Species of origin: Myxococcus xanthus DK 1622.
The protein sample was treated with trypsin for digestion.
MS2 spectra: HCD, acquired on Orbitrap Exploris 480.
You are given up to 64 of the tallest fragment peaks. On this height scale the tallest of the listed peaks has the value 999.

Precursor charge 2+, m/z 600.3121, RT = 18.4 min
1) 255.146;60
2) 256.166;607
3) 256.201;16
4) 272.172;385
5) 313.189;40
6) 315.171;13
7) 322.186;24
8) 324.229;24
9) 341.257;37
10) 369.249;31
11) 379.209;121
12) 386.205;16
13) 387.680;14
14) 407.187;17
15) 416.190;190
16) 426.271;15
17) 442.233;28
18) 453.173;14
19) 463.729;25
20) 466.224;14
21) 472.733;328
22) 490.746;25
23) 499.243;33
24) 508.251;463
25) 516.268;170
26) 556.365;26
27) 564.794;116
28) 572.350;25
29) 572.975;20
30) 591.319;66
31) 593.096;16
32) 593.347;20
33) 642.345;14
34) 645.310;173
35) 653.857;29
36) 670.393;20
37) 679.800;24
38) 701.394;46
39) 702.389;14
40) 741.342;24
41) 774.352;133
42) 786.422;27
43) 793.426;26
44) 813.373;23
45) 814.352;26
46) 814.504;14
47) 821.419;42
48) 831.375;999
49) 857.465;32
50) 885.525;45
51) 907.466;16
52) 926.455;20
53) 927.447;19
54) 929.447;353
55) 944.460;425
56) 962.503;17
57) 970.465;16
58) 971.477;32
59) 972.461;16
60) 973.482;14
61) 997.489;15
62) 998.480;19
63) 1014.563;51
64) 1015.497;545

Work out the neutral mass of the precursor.
(m/z − 1.00728) × 2 = 1198.610 Da.

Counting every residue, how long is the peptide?
The peptide is 11 residues long.

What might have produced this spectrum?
{"ALALGEEHGFR": "near certain"}

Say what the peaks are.
b3 256.166 | y2 322.186 | a4 341.257 | b4 369.249 | y3 379.209 | y6²⁺ 387.680 | y7-H2O²⁺ 407.187 | y7²⁺ 416.190 | b5 426.271 | int. GEEH 453.173 | y8-H2O²⁺ 463.729 | y8²⁺ 472.733 | y4-NH3 499.243 | y9²⁺ 508.251 | y4 516.268 | y10²⁺ 564.794 | y5 645.310 | y6 774.352 | a8 793.426 | y7-NH3 814.352 | b8 821.419 | y7 831.375 | y8-H2O 926.455 | y8 944.460 | y9-H2O 997.489 | y9 1015.497

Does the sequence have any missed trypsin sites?
No missed sites.